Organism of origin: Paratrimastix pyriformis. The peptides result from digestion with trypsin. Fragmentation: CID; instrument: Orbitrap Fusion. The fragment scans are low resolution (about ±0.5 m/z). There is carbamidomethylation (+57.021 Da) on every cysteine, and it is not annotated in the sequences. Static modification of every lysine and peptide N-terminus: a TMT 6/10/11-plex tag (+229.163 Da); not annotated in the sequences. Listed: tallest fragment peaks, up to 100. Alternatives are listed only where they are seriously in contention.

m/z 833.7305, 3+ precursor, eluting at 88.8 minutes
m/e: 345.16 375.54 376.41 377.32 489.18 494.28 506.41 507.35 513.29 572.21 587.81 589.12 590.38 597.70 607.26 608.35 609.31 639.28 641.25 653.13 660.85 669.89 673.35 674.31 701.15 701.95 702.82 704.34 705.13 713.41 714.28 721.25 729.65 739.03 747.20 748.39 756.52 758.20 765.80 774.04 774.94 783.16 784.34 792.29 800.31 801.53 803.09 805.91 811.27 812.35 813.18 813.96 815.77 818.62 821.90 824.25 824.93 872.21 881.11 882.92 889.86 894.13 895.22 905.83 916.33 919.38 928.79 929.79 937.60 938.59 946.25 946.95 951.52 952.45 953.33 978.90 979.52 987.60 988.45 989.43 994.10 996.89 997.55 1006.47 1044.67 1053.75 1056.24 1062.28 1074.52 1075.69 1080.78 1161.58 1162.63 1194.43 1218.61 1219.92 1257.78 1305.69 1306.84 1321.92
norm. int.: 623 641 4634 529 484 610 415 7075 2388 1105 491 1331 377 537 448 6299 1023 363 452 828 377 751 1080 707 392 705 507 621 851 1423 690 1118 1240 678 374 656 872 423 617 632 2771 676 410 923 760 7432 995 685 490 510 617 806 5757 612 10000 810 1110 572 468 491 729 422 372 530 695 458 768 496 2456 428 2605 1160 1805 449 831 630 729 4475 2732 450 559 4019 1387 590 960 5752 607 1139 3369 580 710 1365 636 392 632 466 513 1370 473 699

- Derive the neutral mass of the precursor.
  Mass (neutral) 2498.170 Da, computed as (m/z − 1.00728) × 3.

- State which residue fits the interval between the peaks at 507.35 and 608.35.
  Here the gap is 101.00, a match for threonine (T) with its residue mass of 101.05.

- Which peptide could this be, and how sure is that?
  PSVCQDASSGSNEDDLTMK [0.98]

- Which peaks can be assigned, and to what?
  y1 at 376.41, y1 isotope at 377.32, y2 at 507.35, b3 at 513.29, b9-H2O++ at 572.21, y3-H2O at 590.38, y3 at 608.35, y3 isotope at 609.31, b11++ at 653.13, y10++ at 669.89, b4 at 673.35, y11++ at 713.41, y4 at 721.25, b13++ at 774.94, y13++ at 792.29, b5 at 801.53, b6 at 916.33, b16-H2O++ at 937.60, b16++ at 946.25, y6 at 951.52, y6 isotope at 952.45, b7 at 987.60, b7 isotope at 988.45, y16++ at 994.10, b17++ at 996.89, b18-H2O++ at 1053.75, b8 at 1074.52, b8 isotope at 1075.69, b9 at 1161.58, b9 isotope at 1162.63, b10 at 1218.61, b11 at 1305.69, b11 isotope at 1306.84

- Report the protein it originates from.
  DNA-directed RNA polymerase subunit (PAPYR_1199, A0ABQ8UWU1), residues 254 to 272.

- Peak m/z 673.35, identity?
  The peak at m/z 673.35 belongs to b4, i.e. the first 4 residues (PSVC), charge 1+.

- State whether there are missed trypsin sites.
  No missed cleavages.

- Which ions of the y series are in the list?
  y1, y2, y3, y4, y6, y10, y11, y13 and y16.